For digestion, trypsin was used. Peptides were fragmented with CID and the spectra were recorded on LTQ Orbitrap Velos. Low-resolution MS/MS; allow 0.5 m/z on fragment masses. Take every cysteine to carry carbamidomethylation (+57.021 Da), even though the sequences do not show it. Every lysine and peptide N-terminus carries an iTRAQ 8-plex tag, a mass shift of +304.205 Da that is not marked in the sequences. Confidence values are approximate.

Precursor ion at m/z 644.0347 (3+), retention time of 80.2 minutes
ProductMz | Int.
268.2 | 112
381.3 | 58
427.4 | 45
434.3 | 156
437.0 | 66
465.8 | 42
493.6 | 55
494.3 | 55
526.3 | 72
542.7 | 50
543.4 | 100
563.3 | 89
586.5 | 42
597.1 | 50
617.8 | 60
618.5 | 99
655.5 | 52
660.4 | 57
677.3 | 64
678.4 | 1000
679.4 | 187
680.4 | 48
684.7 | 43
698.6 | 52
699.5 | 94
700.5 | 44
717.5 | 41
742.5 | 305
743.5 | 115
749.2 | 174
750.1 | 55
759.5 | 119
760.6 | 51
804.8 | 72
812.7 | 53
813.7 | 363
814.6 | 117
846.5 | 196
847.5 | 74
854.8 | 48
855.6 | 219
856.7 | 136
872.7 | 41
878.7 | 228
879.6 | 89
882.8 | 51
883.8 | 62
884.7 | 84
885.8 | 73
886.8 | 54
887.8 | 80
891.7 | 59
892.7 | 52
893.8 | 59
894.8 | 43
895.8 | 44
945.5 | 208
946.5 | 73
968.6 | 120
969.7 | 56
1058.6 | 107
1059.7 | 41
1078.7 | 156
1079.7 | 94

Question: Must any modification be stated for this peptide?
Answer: No modifications to list.

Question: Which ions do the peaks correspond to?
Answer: {"y4": 543.4, "y6": 759.5, "y7": 872.7, "y7^2": 437.0, "y13^2": 749.2, "b1": 434.3, "b2": 563.3, "b3": 678.4, "b5": 846.5, "b6": 945.5, "b7": 1058.6, "b8^2": 586.5, "b13^2": 878.7, "y6-NH3": 742.5, "y8-NH3": 968.6, "b3-H2O": 660.4, "b3 M+1": 679.4, "y6-NH3 M+1": 743.5, "y6 M+1": 760.6, "b5 M+1": 847.5, "b6 M+1": 946.5, "y8-NH3 M+1": 969.7, "b7 M+1": 1059.7}

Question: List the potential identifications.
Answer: EEDPAVLISEVLRR
Confidence in the match: secure, 99%